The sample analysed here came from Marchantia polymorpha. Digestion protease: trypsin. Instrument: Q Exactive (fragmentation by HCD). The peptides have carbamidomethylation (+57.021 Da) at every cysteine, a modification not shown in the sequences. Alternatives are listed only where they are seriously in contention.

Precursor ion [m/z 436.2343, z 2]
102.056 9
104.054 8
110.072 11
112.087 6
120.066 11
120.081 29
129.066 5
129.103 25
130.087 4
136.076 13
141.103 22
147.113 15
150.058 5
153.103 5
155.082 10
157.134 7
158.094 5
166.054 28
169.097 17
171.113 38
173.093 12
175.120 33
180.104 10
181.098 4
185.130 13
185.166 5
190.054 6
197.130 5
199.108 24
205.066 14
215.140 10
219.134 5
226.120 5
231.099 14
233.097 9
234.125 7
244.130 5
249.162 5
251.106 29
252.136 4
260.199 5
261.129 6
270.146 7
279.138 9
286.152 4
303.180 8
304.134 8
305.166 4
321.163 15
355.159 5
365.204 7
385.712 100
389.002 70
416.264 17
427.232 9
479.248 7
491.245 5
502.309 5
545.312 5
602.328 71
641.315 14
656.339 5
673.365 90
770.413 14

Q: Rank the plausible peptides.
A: TPAGELQR
Confidence: 0.99

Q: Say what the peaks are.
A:
102.056	E immonium
112.087	R-NH3 immonium
129.066	AG internal
141.103	PA-CO internal
158.094	y(1)-NH3
169.097	PA internal
171.113	a(2)
175.120	y(1)
181.098	b(2)-H2O
199.108	b(2)
226.120	PAG internal
252.136	b(3)-H2O
270.146	b(3)
286.152	y(2)-NH3
303.180	y(2)
385.712	y(7)²⁺
416.264	y(3)
427.232	precursor-H2O²⁺
545.312	y(4)
602.328	y(5)
656.339	y(6)-NH3
673.365	y(6)
770.413	y(7)

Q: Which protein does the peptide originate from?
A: Kinesin motor domain-containing protein (AXG93_3242s1210, A0A176WHD9), residues 874 to 881; it is shared, with other genes numbering 1.

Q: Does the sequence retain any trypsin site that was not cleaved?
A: No, none.

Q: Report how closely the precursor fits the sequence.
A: The error is -2.2 ppm, given a calculated m/z of 436.2352.

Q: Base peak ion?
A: m/z: 385.712 | Ion: y(7)²⁺ | Description: the last 7 residues (PAGELQR), charge 2+